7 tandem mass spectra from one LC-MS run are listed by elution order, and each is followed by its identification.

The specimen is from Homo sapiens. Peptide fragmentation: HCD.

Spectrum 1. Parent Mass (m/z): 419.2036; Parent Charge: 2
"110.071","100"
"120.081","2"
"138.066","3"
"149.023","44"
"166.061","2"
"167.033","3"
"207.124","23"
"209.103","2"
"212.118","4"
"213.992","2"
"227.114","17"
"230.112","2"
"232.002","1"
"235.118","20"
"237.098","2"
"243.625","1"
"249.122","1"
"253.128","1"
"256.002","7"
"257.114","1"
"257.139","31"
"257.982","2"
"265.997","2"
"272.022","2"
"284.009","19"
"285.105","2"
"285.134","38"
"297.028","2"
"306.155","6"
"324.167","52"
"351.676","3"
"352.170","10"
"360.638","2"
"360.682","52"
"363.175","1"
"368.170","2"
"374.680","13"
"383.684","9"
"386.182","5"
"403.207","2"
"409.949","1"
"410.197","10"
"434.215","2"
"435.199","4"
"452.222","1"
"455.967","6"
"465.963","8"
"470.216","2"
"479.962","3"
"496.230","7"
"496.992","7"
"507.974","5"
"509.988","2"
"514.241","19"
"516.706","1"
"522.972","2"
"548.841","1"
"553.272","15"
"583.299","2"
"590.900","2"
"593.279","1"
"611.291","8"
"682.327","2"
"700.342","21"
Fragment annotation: y2 +HA (227.114), y3 +P (324.167), y4 +Q (452.222), y5 +T (553.272), y6 +F (700.342), b2 +HF (285.134), b3 +T (386.182), b4 +Q (514.241), b5 +P (611.291), b6^2 +H (374.680), y2-18 (209.103), y3-18 (306.155), y4-18 (434.215), y4-17 (435.199), y6-18 (682.327), b3-18 (368.170), b4-18 (496.230), b5-18 (593.279), a2 (257.139), a5 (583.299), prec-18^2 (410.197), int PH-28 (207.124), int TQ (230.112), int PH (235.118), int FT (249.122), int QPH (363.175), imm(H) (110.071), imm(F) (120.081)
Possible identities:
#1 HFTQPHA | near certain, 99%
Precursor mass error: -0.3 ppm; Precursor neutral mass: 836.393 Da

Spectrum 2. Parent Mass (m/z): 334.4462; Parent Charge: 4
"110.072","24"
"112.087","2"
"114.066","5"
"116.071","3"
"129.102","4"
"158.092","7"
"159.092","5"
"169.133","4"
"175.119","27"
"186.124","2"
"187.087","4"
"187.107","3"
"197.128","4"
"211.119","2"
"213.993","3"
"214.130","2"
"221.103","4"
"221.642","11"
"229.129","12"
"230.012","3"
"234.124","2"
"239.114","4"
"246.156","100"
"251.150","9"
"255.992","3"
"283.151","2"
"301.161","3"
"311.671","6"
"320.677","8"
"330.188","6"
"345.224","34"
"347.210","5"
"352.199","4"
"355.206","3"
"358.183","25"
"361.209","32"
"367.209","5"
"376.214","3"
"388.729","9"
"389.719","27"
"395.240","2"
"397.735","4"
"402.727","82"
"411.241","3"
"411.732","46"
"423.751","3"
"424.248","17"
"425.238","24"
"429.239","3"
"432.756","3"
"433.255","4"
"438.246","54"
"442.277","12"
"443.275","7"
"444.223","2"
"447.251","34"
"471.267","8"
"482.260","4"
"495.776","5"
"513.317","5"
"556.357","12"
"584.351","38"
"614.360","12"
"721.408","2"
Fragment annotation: y1 +R (175.119), y2 +A (246.156), y3 +V (345.224), y4 +P (442.277), y4^2 (221.642), y5 +A (513.317), y6 +T (614.360), y7^2 +H (376.214), y8^2 +L (432.756), b2 +RG (214.130), b3 +S (301.161), b4 +G (358.183), b5 +L (471.267), b6 +L (584.351), b7 +H (721.408), b7^2 (361.209), b8^2 +T (411.732), b9^2 +A (447.251), b10^2 +P (495.776), y1-17 (158.092), y2-17 (229.129), y7-18^2 (367.209), y8-18^2 (423.751), b3-18 (283.151), b8-18^2 (402.727), b9-18^2 (438.246), a5 (443.275), a6 (556.357), prec-17^4 (330.188), int PV-28 (169.133), int PV (197.128), int HT-28 (211.119), int HT-18 (221.103), int HT (239.114), int LH (251.150), int LHT (352.199), imm(H) (110.072), imm(R-17) (112.087)
Possible identities:
#1 RGSGLLHTAPVAR | near certain, 99%
Precursor mass error: -1.6 ppm; Precursor neutral mass: 1333.756 Da

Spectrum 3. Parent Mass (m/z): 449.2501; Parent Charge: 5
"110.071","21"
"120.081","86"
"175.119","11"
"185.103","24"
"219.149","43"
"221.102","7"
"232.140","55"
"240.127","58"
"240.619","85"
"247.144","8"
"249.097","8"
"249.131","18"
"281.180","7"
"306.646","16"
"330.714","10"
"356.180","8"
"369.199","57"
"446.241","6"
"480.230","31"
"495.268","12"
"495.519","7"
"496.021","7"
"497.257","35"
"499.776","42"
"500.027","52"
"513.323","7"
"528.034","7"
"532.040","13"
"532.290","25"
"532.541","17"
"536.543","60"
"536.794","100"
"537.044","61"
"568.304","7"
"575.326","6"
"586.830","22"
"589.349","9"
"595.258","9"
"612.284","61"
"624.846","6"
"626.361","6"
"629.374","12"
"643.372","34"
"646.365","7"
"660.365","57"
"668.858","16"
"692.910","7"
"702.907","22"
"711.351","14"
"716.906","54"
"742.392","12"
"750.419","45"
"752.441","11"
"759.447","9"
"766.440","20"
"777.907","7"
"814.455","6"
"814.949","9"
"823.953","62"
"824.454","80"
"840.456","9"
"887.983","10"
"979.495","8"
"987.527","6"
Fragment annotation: y1 +R (175.119), y2 +G (232.140), y3 +H (369.199), y3^2 (185.103), y4 +Q (497.257), y4^2 (249.131), y5 +D (612.284), y5^2 (306.646), y6 +V (711.351), y6^2 (356.180), y12^2 (668.858), y12^3 (446.241), y13^2 +F (742.392), y13^3 (495.268), y14^2 +A (777.907), b2 +VF (247.144), b5 +TRA (575.326), b7 +LA (759.447), b14^2 (766.440), y4-17 (480.230), y4-17^2 (240.619), y5-17 (595.258), a2 (219.149), imm(H) (110.071), imm(F) (120.081)
Possible identities:
#1 VFTRALAFGDRIALVDQHGR | near certain, 99%
Precursor mass error: +0.5 ppm; Precursor neutral mass: 2241.214 Da

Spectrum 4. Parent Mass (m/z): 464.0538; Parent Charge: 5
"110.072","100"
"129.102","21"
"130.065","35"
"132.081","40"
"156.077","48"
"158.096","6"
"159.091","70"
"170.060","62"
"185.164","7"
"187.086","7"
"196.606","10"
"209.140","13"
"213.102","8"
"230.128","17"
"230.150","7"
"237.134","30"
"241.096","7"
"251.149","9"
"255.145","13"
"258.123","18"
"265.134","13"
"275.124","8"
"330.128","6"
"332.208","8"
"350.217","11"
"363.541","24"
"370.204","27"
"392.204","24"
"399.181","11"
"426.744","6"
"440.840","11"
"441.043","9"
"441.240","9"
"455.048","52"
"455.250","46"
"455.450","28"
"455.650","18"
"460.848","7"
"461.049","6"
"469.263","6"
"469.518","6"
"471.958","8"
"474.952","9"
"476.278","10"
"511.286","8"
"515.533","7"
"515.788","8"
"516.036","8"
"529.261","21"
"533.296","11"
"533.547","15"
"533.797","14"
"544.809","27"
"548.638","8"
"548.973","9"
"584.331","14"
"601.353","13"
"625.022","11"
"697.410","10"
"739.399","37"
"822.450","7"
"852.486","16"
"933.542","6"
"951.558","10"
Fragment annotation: y1 +H (156.077), y2 +V (255.145), y3 +H (392.204), y3^2 (196.606), y4 +H (529.261), y4^2 (265.134), y6 +PL (739.399), y6^2 (370.204), y7 +L (852.486), y7^2 (426.744), y8 +V (951.558), y8^2 (476.278), y9^2 +H (544.809), y9^3 (363.541), y10^2 +L (601.353), y12^3 +VI (471.958), y14^2 +DD (822.450), y14^3 (548.638), y16^3 +TK (625.022), b2 +WA (258.123), y2-18 (237.134), a2 (230.128), int TK (230.150), int LH (251.149), int HH (275.124), int DDV (330.128), int LHV (350.217), int PLHHV (584.331), imm(H) (110.072), imm(W) (159.091), y14^3 M+1 (548.973)
Possible identities:
#1 WAWTKDDVILHVLPLHHVH | near certain, 99%
Precursor mass error: -0.1 ppm; Precursor neutral mass: 2315.233 Da

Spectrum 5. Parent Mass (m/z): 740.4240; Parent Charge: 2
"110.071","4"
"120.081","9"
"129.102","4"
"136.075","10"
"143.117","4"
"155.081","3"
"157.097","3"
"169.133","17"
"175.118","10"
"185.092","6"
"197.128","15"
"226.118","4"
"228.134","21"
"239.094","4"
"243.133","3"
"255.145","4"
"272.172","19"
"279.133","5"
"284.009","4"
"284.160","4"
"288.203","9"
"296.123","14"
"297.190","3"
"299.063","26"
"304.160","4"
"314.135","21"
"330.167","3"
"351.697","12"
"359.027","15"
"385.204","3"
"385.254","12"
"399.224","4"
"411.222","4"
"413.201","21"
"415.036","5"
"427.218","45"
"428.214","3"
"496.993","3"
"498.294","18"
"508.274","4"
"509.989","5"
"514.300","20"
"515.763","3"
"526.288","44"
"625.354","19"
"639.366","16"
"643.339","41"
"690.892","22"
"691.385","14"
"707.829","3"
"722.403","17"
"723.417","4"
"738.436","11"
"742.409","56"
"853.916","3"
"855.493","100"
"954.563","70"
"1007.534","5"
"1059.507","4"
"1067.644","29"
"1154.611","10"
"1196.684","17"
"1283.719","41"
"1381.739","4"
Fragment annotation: y1 +R (175.118), y2 +P (272.172), y3 +I (385.254), y4 +E (514.300), y5 +E (643.339), y6 +V (742.409), y7 +L (855.493), y8 +V (954.563), y9 +L (1067.644), y10 +E (1196.684), y11 +S (1283.719), y12^2 +P (690.892), b2 +VP (197.128), b3 +S (284.160), b4 +E (413.201), b5 +L (526.288), b6 +V (625.354), b7 +L (738.436), y2-17 (255.145), b5-18 (508.274), a2 (169.133), a4 (385.204), a5 (498.294), int PS-28 (157.097), int PS (185.092), int EL (243.133), int PSE-18 (296.123), int PSE (314.135), int SEL (330.167), int PSEL (427.218), int PSELVL (639.366)
Possible identities:
#1 VPSELVLVEEIPR | near certain, 99%
Precursor mass error: -0.7 ppm; Precursor neutral mass: 1478.833 Da

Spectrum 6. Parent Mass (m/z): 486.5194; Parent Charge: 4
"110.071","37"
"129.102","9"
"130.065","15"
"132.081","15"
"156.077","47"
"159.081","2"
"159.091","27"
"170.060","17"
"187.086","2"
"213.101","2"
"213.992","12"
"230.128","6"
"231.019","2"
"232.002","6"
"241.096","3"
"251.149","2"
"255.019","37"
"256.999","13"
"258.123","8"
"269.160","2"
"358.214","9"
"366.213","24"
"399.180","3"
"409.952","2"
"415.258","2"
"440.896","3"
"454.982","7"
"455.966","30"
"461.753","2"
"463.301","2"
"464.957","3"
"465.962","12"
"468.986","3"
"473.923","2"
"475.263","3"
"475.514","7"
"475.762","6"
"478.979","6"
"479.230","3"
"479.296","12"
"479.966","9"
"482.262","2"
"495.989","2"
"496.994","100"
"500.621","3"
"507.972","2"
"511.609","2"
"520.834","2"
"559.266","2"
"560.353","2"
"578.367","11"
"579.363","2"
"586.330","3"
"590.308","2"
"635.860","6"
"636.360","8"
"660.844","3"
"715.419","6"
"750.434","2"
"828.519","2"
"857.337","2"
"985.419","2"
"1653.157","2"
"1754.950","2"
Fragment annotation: y1 +H (156.077), y2 +L (269.160), y3 +P (366.213), y4 +L (479.296), y5 +V (578.367), y6 +H (715.419), y6^2 (358.214), y9^2 +VIL (520.834), y11^2 +DD (635.860), y13^2 +TK (750.434), y13^3 (500.621), y15^3 +AW (586.330), b2 +WA (258.123), y2-18 (251.149), a2 (230.128), prec-17^4 (482.262), int VILH (463.301), imm(H) (110.071), imm(W) (159.091), y11^2 M+1 (636.360)
Possible identities:
#1 WAWTKDDVILHVLPLH | near certain, 99%
Precursor mass error: +1.0 ppm; Precursor neutral mass: 1942.048 Da

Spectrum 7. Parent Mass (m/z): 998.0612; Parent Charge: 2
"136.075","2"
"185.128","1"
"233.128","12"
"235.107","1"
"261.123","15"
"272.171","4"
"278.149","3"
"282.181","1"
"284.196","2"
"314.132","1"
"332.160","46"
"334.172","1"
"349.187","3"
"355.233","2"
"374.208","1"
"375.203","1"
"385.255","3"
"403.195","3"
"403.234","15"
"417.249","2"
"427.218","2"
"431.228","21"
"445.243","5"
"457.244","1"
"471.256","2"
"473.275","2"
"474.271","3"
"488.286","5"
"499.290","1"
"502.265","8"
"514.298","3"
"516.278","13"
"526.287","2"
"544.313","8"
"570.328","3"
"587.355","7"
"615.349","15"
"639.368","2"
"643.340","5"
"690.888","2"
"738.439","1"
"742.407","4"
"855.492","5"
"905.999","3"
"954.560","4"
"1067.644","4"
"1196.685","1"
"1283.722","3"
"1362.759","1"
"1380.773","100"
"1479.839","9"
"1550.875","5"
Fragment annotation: y2 +PR (272.171), y3 +I (385.255), y4 +E (514.298), y5 +E (643.340), y6 +V (742.407), y7 +L (855.492), y8 +V (954.560), y9 +L (1067.644), y10 +E (1196.685), y11 +S (1283.722), y12 +P (1380.773), y12^2 (690.888), y13 +V (1479.839), y14 +A (1550.875), y16^2 +PY (905.999), b2 +LA (185.128), b3 +P (282.181), b4 +Y (445.243), b5 +A (516.278), b6 +V (615.349), y12-18 (1362.759), a4 (417.249), a5 (488.286), a6 (587.355), int PY-28 (233.128), int YA (235.107), int PY (261.123), int PSE (314.132), int APY (332.160), int APYA (403.195), int PSEL (427.218), int PYAV (431.228), int PSELV (526.287), int PSELVL (639.368), imm(Y) (136.075)
Possible identities:
#1 LAPYAVPSELVLVEEIPR | near certain, 99%
Precursor mass error: -0.5 ppm; Precursor neutral mass: 1994.108 Da